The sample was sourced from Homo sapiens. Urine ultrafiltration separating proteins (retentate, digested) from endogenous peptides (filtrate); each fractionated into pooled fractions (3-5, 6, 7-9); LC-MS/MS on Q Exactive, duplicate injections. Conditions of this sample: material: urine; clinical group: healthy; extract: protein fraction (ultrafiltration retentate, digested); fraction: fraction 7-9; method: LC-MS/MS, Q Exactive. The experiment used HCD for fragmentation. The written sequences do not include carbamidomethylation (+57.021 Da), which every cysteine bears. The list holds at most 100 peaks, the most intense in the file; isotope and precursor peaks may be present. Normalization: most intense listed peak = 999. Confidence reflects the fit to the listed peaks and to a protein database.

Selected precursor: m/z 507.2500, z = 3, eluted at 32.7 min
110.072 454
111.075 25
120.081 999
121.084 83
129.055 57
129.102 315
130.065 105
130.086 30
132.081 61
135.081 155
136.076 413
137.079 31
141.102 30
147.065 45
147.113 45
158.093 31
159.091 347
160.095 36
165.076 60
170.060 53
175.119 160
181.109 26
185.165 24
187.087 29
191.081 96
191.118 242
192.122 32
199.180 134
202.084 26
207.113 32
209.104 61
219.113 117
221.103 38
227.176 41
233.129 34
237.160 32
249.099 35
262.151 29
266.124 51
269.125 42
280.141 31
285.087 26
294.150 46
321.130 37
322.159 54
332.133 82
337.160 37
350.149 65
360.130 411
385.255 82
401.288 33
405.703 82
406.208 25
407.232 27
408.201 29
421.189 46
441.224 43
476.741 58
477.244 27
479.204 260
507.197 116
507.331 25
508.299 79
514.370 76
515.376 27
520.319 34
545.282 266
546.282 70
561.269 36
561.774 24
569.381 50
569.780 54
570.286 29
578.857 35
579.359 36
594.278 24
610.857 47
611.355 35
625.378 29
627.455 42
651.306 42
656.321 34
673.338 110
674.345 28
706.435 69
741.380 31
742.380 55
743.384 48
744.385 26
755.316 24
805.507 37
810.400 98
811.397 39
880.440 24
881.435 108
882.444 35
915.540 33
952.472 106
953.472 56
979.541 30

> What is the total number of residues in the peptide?
The peptide has 12 residues.

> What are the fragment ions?
175.12 [y1] | 262.15 [y2] | 545.28 [y4] | 673.34 [y5] | 810.40 [y6] | 405.70 [y6 2+] | 881.44 [y7] | 441.22 [y7 2+] | 952.47 [y8] | 476.74 [y8 2+] | 569.78 [y9 2+] | 651.31 [y10 2+] | 219.11 [b2] | 158.09 [y1-NH3] | 656.32 [y5-NH3] | 561.27 [y9-NH3 2+] | 191.12 [a2] | 181.11 [int AH-CO] | 209.10 [int AH] | 266.12 [int HQ] | 280.14 [int AAH] | 337.16 [int AHQ] | 350.15 [int YW] | 408.20 [int AAHQ] | 421.19 [int AYW] | 110.07 [imm H] | 120.08 [imm F] | 136.08 [imm Y] | 159.09 [imm W] | 111.08 [imm H isotope] | 121.08 [imm F isotope] | 137.08 [imm Y isotope] | 160.10 [imm W isotope] | 192.12 [a2 isotope] | 406.21 [y6 2+ isotope] | 477.24 [y8 2+ isotope] | 546.28 [y4 isotope] | 561.77 [y9-NH3 2+ isotope] | 570.29 [y9 2+ isotope] | 674.35 [y5 isotope] | 811.40 [y6 isotope] | 882.44 [y7 isotope] | 953.47 [y8 isotope]

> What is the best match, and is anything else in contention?
* FAYWAAHQPWSR [90%]

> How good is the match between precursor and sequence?
A theoretical m/z of 507.2458 puts the error at +8.2 ppm.